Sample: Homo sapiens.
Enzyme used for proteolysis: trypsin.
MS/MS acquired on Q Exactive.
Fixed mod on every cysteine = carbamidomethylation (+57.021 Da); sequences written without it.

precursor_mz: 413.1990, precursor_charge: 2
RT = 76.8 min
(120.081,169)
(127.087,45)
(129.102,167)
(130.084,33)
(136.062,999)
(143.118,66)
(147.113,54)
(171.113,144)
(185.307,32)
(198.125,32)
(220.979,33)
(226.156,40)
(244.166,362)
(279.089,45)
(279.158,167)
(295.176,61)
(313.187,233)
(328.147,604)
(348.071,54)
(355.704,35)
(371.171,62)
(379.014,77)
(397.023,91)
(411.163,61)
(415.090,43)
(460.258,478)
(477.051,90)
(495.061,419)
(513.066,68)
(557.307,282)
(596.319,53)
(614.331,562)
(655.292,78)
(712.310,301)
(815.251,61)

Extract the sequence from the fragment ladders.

The precursor at m/z 413.1990 with charge 2+ has a neutral mass of 824.383 Da.

y fragments, read from the C-terminus, starting with one water and one proton (19.018):
y1 147.113: +128.095 = K
y2 244.166: +97.053 = P
y3 411.163: +166.997 = S(+79.97)
y5 655.292: +244.129 = possibly F + P, or L/I + M (order not shown)
y6 712.310: +57.018 = G
The gap from the last y ion to the whole peptide (MH+) is 113.08, which corresponds to L/I

So far the sequence reads LG[244.129 Da]S[+79.9663]PK, with masses in place of the unread parts. Mass does not tell L from I, so L stands for either.

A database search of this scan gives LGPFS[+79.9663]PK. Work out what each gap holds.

The gap of 244.129 is PF, calculated 244.121.
The whole peptide comes to 824.383 Da, against 824.383 measured.

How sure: secure, 99%
Assignments:
Imm-F 120.081
y1-H2O 129.102
a2 143.118
y1 147.113
b2 171.113
y2-H2O 226.156
y2 244.166
y5-H3PO4++ 279.158
y3-H3PO4 313.187
y5++ 328.147
y3 411.163
y4-H3PO4 460.258
y5-H3PO4 557.307
y6-H3PO4 614.331
y5 655.292
y6 712.310